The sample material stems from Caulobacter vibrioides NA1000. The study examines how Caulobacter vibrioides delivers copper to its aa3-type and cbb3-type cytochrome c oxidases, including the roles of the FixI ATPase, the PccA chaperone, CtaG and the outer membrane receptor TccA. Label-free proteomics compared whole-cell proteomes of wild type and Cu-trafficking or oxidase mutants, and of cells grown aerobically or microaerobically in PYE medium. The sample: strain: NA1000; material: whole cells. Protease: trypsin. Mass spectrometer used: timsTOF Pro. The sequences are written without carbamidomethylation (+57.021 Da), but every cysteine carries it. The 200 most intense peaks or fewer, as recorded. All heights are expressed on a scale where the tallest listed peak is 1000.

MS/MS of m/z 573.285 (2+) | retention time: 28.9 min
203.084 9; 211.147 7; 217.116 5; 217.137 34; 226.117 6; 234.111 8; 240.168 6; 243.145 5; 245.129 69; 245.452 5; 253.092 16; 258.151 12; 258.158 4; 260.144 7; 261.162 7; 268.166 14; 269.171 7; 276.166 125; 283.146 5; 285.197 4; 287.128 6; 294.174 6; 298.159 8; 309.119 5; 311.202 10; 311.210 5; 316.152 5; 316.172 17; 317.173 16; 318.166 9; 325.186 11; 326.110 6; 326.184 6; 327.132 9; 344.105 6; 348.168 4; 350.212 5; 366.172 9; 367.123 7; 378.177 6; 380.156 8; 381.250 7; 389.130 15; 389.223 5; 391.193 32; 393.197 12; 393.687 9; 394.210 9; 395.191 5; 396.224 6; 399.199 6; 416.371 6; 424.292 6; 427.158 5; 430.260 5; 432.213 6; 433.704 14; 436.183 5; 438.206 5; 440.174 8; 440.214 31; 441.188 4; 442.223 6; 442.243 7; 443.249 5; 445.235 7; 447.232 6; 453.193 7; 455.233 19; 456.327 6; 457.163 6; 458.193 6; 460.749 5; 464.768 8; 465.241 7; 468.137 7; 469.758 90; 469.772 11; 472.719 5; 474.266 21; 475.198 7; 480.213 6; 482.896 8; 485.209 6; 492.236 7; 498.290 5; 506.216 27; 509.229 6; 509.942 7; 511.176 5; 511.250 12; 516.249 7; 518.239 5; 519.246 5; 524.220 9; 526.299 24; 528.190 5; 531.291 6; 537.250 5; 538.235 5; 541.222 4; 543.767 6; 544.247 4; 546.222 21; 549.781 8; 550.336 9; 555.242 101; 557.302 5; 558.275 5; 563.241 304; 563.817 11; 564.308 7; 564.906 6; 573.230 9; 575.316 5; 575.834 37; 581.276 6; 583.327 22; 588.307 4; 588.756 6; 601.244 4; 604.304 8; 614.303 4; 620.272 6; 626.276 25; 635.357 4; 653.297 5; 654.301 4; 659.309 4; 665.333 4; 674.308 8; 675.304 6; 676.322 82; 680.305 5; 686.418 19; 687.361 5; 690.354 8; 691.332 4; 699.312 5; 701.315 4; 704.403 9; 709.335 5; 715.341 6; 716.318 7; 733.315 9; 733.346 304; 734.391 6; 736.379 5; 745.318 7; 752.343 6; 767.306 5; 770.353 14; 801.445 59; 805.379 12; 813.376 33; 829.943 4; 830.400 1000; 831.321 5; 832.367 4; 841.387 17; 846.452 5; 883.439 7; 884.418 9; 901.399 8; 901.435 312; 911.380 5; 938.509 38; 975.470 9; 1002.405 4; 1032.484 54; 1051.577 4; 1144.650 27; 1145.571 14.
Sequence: LMAPGIGDDTR (secure)
Modified residues: none
Monoisotopic mass: 1144.5547 Da
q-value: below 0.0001
Organism: Caulobacter vibrioides
Residues the ladder does not order: T10-R11
Fragment matches:
203.08 internal-MA
217.14 a2+
226.12 internal-APG
245.13 b2+
258.16 y2-H2O+
268.17 internal-PGI
276.17 y2+
298.16 b3-H2O+
316.17 b3+
325.19 internal-PGIG
389.13 internal-GDDT
391.19 y3+
440.21 internal-PGIGD
442.22 y9-H2O++
506.22 y4+
546.22 y5-NH3+
555.24 internal-PGIGDD
563.24 y5+
583.33 b6+
676.32 y6+
715.34 y7-H2O+
716.32 y7-NH3+
733.35 y7+
813.38 y8-NH3+
830.40 y8+
884.42 y9-NH3+
901.44 y9+
1032.48 y10+